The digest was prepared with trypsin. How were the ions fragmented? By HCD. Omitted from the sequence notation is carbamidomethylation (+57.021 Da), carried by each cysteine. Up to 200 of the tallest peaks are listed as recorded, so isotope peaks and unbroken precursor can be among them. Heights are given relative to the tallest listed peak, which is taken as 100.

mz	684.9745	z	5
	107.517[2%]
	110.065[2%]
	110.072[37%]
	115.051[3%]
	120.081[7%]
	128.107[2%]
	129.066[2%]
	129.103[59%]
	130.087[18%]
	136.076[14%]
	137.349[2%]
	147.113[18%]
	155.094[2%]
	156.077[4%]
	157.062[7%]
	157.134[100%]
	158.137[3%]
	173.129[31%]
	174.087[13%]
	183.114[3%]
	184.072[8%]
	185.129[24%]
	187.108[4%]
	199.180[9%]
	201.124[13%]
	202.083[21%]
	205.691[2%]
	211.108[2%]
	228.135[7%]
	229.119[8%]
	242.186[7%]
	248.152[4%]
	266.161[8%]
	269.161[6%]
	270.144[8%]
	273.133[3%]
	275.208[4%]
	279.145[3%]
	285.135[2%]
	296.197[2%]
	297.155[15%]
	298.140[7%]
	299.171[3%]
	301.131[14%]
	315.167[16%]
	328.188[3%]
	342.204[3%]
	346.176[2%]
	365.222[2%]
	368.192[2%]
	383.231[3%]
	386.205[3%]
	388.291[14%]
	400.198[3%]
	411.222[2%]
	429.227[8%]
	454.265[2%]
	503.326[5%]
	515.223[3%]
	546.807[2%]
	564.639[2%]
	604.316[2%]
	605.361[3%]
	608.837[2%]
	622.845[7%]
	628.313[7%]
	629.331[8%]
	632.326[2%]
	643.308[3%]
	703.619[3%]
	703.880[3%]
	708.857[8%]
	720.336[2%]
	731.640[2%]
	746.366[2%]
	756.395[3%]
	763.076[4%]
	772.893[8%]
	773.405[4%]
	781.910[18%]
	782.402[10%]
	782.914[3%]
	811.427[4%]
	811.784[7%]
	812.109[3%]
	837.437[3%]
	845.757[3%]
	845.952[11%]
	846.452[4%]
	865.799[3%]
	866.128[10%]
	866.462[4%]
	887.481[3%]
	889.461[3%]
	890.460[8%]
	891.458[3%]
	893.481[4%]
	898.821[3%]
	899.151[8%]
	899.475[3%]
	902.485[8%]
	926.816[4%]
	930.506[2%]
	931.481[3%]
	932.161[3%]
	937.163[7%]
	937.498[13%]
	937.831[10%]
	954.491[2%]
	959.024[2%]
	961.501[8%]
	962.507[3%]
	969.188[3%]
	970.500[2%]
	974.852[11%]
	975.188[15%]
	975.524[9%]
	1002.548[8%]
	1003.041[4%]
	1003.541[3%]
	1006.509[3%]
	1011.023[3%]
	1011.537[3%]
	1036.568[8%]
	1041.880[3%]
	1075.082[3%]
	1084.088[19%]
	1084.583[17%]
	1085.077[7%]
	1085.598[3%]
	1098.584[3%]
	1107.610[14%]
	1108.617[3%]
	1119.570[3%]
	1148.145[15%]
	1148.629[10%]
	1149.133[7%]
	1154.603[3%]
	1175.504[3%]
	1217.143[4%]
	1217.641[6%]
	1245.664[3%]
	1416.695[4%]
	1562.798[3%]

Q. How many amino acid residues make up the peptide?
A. 29 residues long.

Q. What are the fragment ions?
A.
* 147.113 = y1 +K
* 275.208 = y2 +K
* 388.291 = y3 +L
* 503.326 = y4 +D
* 937.498 = y7 +YRD
* 1036.568 = y8 +V
* 1107.610 = y9 +A
* 622.845 = y10^2+ +H
* 1562.798 = y13 +GNF
* 781.910 = y13^2+
* 845.952 = y14^2+ +K
* 902.485 = y15^2+ +I
* 959.024 = y16^2+ +L
* 1002.548 = y17^2+ +S
* 1084.088 = y18^2+ +Y
* 1148.145 = y19^2+ +K
* 865.799 = y21^3+ +YH
* 898.821 = y22^3+ +V
* 937.163 = y23^3+ +D
* 974.852 = y24^3+ +I
* 185.129 = b2 +AL
* 299.171 = b3 +N
* 386.205 = b4 +S
* 129.103 = y1-18
* 130.087 = y1-17
* 772.893 = y13-18^2+
* 773.405 = y13-17^2+
* 837.437 = y14-17^2+
* 893.481 = y15-18^2+
* 1075.082 = y18-18^2+
* 368.192 = b4-18
* 1148.629 = b20-18^2+
* 157.134 = a2
* 173.129 = SI-28 internal
* 174.087 = NS-28 internal
* 183.114 = SI-18 internal
* 184.072 = NS-18 internal
* 201.124 = SI internal
* 202.083 = NS internal
* 228.135 = LN internal
* 229.119 = ID internal
* 242.186 = IK internal
* 266.161 = HK internal
* 273.133 = YH-28 internal
* 285.135 = FH internal
* 297.155 = LNS-18 internal
* 301.131 = YH internal
* 315.167 = LNS internal
* 328.188 = IDV internal
* 342.204 = IID internal
* 400.198 = VYH internal
* 429.227 = YHK internal
* 515.223 = DVYH internal
* 110.072 = imm H
* 120.081 = imm F
* 136.076 = imm Y
* 158.137 = a2 iso1
* 846.452 = y14^2+ iso1
* 866.128 = y21^3+ iso1
* 866.462 = y21^3+ iso2
* 899.151 = y22^3+ iso1
* 975.188 = y24^3+ iso1
* 975.524 = y24^3+ iso2
* 1003.041 = y17^2+ iso1
* 1003.541 = y17^2+ iso2
* 1084.583 = y18^2+ iso1
* 1085.077 = y18^2+ iso2
* 1108.617 = y9 iso1
* 1149.133 = b20-18^2+ iso1

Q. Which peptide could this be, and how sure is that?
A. ALNSIIDVYHKYSLIKGNFHAVYRDDLKK [very strong, 99%]

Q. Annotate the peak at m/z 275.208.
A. m/z 275.208 represents y2, namely the last 2 residues (KK), charge 1+.

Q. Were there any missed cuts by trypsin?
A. The sequence shows 4: after K11, K16, R24 and K28.

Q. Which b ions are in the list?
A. b2, b3 and b4.

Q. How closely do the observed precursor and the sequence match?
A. Theoretical m/z 684.9744; mass error +0.2 ppm.